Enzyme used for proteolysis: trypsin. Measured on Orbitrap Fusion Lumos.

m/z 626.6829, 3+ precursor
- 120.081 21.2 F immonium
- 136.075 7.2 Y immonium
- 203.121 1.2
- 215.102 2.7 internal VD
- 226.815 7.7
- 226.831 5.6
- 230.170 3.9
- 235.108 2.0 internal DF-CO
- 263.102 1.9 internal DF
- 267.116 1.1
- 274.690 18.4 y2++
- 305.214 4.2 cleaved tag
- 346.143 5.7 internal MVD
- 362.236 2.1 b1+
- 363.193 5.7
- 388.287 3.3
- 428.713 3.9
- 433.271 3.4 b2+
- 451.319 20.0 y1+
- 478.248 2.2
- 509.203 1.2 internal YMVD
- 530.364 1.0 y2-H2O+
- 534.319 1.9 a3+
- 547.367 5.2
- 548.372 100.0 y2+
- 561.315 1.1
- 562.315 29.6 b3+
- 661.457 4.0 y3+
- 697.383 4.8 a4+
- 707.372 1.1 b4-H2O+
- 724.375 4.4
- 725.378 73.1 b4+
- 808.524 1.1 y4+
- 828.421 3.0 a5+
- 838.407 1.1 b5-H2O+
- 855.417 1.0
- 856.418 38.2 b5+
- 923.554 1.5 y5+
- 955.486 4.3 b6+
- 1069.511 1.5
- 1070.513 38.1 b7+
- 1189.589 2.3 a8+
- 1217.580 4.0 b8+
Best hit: [TMTpro]-GAEYMVDFLPK[TMTpro]
Probability correct: 0.99
Mods: a TMTpro tag on the N-terminus and a TMTpro tag on K11
Chemical formula: C75[13C]14H138N14[15N]4O23S
Precursor mass error: +0.8 ppm
Explained intensity: 89%
Cleavages seen: 10 of 10
Neutral mass: 1877.027 Da
Order not shown by the fragments: none